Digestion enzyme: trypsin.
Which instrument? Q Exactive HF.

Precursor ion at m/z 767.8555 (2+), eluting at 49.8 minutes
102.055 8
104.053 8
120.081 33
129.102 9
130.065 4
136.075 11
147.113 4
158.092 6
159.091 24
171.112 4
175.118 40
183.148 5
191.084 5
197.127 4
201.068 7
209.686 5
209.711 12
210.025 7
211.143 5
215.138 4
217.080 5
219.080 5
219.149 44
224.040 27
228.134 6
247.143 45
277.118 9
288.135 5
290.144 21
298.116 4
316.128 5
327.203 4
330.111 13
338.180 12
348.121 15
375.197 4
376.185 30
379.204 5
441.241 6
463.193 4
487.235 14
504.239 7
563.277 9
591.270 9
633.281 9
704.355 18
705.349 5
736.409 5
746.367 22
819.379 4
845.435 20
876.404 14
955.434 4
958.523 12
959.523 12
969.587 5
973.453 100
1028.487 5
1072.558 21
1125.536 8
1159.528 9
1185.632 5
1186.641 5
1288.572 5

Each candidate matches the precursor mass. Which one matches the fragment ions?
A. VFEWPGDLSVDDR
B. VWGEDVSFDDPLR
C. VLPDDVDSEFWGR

A; VFEWPGDLSVDDR. Number of matched b and y ions: 13 for A, 1 for B and 1 for C.

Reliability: probable
Fragment annotation: 973.453 y_9 | 247.143 b_2 | 219.149 a_2 | 175.118 y_1 | 120.081 imm. F | 376.185 b_3 | 159.091 imm. W | 290.144 y_2 | 704.355 y_6 | 487.235 y_9^2 | 876.404 y_8 | 591.270 y_5 | 277.118 int(FE) | 1159.528 y_10 | 102.055 imm. E | 504.239 y_4 | 158.092 y_1-17 | 1288.572 y_11 | 288.135 int(EW-28) | 316.128 int(EW) | 955.434 y_9-18 | 819.379 y_7 | 298.116 int(EW-18) | 463.193 int(FEW)